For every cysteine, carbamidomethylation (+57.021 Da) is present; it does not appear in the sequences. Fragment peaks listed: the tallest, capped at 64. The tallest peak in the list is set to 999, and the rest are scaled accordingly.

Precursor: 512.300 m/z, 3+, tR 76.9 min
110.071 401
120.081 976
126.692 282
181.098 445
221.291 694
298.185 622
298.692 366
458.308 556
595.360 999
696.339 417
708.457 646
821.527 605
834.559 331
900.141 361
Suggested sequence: QPFQNVLIHGLIR
Reliability: high, 90%
Mods: none; Elemental formula: C71H115N21O17; Theoretical neutral mass: 1533.8780 Da; Share of listed intensity explained: 59%; Backbone bonds with an ion: 3 of 12; Species: Streptococcus pneumoniae; Neutral mass: 1533.878 Da; Stretches of unproven order: Q1-V6, G10-R13
Identified fragments: 110.071: Imm-H | 120.081: Imm-F | 298.185: y5(2+) | 458.308: y4 | 595.360: y5 | 696.339: b6-H2O | 821.527: y7

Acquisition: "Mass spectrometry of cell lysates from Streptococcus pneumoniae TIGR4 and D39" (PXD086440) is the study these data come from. The study covers Streptococcus pneumoniae TIGR4 and Streptococcus pneumoniae D39. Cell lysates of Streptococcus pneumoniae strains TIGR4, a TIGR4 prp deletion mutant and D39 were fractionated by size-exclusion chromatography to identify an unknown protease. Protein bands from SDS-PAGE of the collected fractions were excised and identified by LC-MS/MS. Filtered lysates separated on Superdex 75 SEC; fractions 4-5 concentrated (10 kDa cutoff), run on 12% SDS-PAGE, Coomassie-stained bands excised and trypsin-digested; LC-MS/MS on Q Exactive HF. Digest: trypsin. The instrument used was Q Exactive HF.